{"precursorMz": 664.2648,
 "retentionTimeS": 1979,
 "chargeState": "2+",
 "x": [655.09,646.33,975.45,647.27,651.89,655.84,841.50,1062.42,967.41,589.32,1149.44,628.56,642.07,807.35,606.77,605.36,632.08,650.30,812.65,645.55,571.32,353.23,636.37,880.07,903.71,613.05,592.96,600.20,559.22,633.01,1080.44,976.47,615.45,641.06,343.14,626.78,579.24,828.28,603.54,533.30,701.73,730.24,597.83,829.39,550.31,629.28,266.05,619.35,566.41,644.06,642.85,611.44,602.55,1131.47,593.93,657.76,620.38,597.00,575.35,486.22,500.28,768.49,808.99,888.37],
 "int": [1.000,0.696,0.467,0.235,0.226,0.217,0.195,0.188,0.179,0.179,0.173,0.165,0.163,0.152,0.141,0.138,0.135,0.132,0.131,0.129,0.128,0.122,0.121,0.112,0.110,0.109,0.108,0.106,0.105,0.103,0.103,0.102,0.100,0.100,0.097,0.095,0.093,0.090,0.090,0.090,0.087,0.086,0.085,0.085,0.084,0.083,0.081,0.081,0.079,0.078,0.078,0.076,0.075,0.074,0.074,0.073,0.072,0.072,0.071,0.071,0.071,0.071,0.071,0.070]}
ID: C(+57.02)SIC(+57.02)GHLFSSC(+57.02), confident, 99%
Modified residues: carbamidomethylation on C1, carbamidomethylation on C4 and carbamidomethylation on C11
Calculated monoisotopic mass: 1326.5155 Da
Precursor mass error: -0.4 ppm
Intensity explained: 32%
Bonds covered: 7 of 10
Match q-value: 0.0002
Order not shown by the fragments: C1-S2, G5-L7
Labelled peaks: {"precursor-H2O^2+": 655.09, "b8": 975.45, "b9": 1062.42, "y8": 967.41, "b10": 1149.44, "y7": 807.35, "y3": 353.23, "y9": 1080.44, "b8 isotope": 976.47, "b3-H2O": 343.14, "b7": 828.28, "y2": 266.05, "b10-H2O": 1131.47, "y4": 500.28}

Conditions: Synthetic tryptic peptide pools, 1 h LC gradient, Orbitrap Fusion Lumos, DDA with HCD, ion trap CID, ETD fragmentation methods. Conditions of this sample: run type: standard; material: synthetic tryptic peptide pool. Spectra were acquired by CID fragmentation. Expect fragment mass errors of up to 0.5 m/z. Source: synthetic peptides.